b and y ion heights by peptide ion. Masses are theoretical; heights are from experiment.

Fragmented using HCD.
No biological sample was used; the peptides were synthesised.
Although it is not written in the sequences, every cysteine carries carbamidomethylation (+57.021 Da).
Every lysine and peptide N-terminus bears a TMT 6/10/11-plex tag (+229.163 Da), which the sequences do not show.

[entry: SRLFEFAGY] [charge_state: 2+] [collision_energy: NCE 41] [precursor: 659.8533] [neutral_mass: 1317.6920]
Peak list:
182.081/56 "y1+"
239.103/40 "y2+"
310.140/3 "y3+"
317.202/4 "b1+"
367.232/11 "b4++"
431.753/100 "b5++"
473.303/11 "b2+"
505.287/38 "b6++"
540.806/14 "b7++"
586.387/3 "b3+"
733.456/8 "b4+"
862.498/51 "b5+"
1009.567/16 "b6+"
1080.604/5 "b7+"
1137.625/4 "b8+"

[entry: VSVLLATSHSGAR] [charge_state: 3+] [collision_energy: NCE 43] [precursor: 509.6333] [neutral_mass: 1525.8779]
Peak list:
175.119/21 "y1+"
246.156/1 "y2+"
264.138/15 "y5++"
303.178/10 "y3+"
307.654/5 "y6++"
329.239/18 "b1+"
358.178/3 "y7++"
390.210/40 "y4+"
393.696/2 "y8++"
416.271/54 "b2+"
515.339/100 "b3+"
527.268/20 "y5+"
614.300/23 "y6+"
628.423/86 "b4+"
715.348/19 "y7+"
741.507/20 "b5+"
786.385/19 "y8+"
812.544/5 "b6+"
899.469/6 "y9+"
1012.553/1 "y10+"

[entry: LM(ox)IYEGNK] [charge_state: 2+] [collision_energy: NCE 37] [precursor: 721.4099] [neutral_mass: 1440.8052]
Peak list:
343.254/100 "b1+"
376.276/42 "y1+"
490.290/30 "b2+"
547.340/89 "y3+"
603.374/11 "b3+"
676.383/51 "y4+"
766.437/7 "b4+"
839.446/75 "y5+"
895.480/6 "b5+"
952.530/36 "y6+"
1066.544/3 "b7+"
1099.566/4 "y7+"

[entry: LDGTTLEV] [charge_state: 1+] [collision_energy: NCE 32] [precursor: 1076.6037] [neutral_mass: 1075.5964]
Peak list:
247.129/1 "y2+"
343.254/35 "b1+"
458.281/100 "b2+"
515.303/20 "b3+"
616.350/41 "b4+"
717.398/65 "b5+"
830.482/47 "b6+"
959.525/65 "b7+"

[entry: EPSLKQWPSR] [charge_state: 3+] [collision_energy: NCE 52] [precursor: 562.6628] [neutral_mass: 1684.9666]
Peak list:
175.119/61 "y1+"
262.151/5 "y2+"
359.213/100 "b1+"
456.266/12 "b2+"
507.323/15 "b5++"
543.298/35 "b3+"
545.283/14 "y4+"
571.353/4 "b6++"
656.382/9 "b4+"
664.392/1 "b7++"

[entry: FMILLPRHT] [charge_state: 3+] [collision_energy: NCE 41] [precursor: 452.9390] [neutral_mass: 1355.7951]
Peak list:
120.066/3 "y1+"
255.643/3 "y4++"
257.124/12 "y2+"
377.239/66 "b1+"
413.226/3 "y3+"
508.279/100 "b2+"
510.278/51 "y4+"
621.363/45 "b3+"
623.362/12 "y5+"
734.447/8 "b4+"
736.446/5 "y6+"

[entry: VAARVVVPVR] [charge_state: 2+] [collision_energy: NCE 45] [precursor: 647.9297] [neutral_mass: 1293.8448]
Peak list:
175.119/100 "y1+"
274.187/3 "y2+"
329.239/21 "b1+"
363.745/4 "b5++"
371.240/14 "y3+"
400.276/16 "b2+"
413.279/9 "b6++"
462.813/2 "b7++"
470.309/6 "y4+"
471.313/12 "b3+"
511.340/5 "b8++"
569.377/7 "y5+"
627.414/11 "b4+"
668.445/9 "y6+"
726.482/3 "b5+"
825.551/8 "b6+"
924.619/5 "b7+"
966.621/2 "y9+"

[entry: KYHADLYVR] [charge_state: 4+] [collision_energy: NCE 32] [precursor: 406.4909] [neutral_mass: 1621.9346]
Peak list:
175.119/33 "y1+"
274.187/6 "y2+"
296.522/27 "b3+++"
320.201/2 "b4+++"
358.543/30 "b5+++"
375.749/100 "b2++"
396.238/6 "b6+++"
437.251/19 "y3+"
444.279/21 "b3++"
483.615/13 "b8+++"
537.311/6 "b5++"
550.335/26 "y4+"
593.853/2 "b6++"
665.362/28 "y5+"
736.399/22 "y6+"